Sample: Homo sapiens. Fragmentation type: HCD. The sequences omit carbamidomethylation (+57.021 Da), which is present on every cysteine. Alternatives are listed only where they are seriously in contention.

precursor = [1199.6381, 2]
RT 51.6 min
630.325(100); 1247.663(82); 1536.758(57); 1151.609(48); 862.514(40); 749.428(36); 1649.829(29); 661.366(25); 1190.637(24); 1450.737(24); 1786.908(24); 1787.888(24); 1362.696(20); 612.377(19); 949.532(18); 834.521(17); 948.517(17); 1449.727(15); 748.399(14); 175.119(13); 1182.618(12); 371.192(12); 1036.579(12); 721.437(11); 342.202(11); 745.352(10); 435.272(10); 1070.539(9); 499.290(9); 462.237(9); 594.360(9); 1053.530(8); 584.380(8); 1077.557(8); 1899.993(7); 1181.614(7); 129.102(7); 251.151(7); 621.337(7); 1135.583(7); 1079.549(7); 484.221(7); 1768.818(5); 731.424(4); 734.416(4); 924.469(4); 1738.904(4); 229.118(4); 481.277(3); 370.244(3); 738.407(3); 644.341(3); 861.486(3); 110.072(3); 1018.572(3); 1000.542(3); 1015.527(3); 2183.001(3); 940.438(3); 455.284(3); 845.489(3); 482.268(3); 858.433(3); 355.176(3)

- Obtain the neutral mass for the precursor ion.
  By the relation M = (m/z − 1.00728) × 2, M is 2397.262 Da.

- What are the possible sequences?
  1. KLQELHLSSN(deam)GLESLSPEFLR [very strong, 99%]

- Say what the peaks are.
  110.072 = imm(H) | 175.119 = y1 | 251.151 = int LH | 370.244 = b3 | 371.192 = int LQE | 435.272 = y3 | 481.277 = b4-H2O | 482.268 = b4-NH3 | 499.290 = b4 | 584.380 = a5 | 594.360 = b5-H2O | 612.377 = b5 | 644.341 = y5-NH3 | 661.366 = y5 | 721.437 = a6 | 731.424 = b6-H2O | 748.399 = y6 | 749.428 = b6 | 834.521 = a7 | 845.489 = b7-NH3 | 861.486 = y7 | 862.514 = b7 | 948.517 = y8 | 949.532 = b8 | 1018.572 = b9-H2O | 1036.579 = b9 | 1070.539 = y19-NH3++ | 1077.557 = y9 | 1135.583 = y20++ | 1151.609 = b10 | 1190.637 = y10 | 1247.663 = y11 | 1362.696 = y12 | 1449.727 = y13 | 1450.737 = b13 | 1536.758 = y14 | 1649.829 = y15 | 1786.908 = y16 | 1899.993 = y17

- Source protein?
  Leucine-rich alpha-2-glycoprotein (LRG1, P02750), residues 93 to 113.

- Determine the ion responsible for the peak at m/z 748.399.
  What appears at m/z 748.399 is y6, namely the last 6 residues (SPEFLR), charge 1+.